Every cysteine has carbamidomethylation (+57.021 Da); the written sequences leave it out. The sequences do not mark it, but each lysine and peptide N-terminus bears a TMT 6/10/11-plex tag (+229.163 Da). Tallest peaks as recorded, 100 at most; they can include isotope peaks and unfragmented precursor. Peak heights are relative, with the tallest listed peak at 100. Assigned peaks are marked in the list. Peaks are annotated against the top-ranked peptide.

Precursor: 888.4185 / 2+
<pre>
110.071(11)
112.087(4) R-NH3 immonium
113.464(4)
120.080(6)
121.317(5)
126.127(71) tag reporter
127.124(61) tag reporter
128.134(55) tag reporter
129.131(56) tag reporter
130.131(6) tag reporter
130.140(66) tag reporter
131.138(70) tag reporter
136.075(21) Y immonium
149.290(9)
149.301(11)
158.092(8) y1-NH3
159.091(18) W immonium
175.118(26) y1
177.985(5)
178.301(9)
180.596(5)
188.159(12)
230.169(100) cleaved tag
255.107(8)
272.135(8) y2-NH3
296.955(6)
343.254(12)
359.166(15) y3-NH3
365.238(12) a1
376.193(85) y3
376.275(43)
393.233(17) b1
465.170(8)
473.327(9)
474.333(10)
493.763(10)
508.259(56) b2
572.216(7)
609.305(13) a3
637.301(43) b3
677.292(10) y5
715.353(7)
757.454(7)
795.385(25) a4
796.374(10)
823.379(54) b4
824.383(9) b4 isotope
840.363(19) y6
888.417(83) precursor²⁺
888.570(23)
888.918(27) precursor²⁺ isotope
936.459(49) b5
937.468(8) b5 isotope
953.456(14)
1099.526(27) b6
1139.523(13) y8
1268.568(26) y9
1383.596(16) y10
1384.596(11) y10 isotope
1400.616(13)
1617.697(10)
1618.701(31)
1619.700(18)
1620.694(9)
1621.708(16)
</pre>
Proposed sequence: YDEWIYWDSNR
Conf.: 0.99
PTMs: only the fixed ones
Chemical formula: C80[13C]4H111N18[15N]O24
Mass error: +4.0 ppm
Intensity explained: 77%
Cleavages seen: 8 of 10
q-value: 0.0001
Observed mass: 1774.822 Da
Stretches of unproven order: W7-D8, S9-N10

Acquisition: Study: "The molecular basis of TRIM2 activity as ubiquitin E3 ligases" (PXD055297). The study's record names Homo sapiens and Mus musculus. Sample details: method: TMT isobaric labelling, high pH reversed-phase fractionation, nanoLC-MS/MS DDA; fraction: fraction 11. Digestion: trypsin. Fragmentation technique: HCD.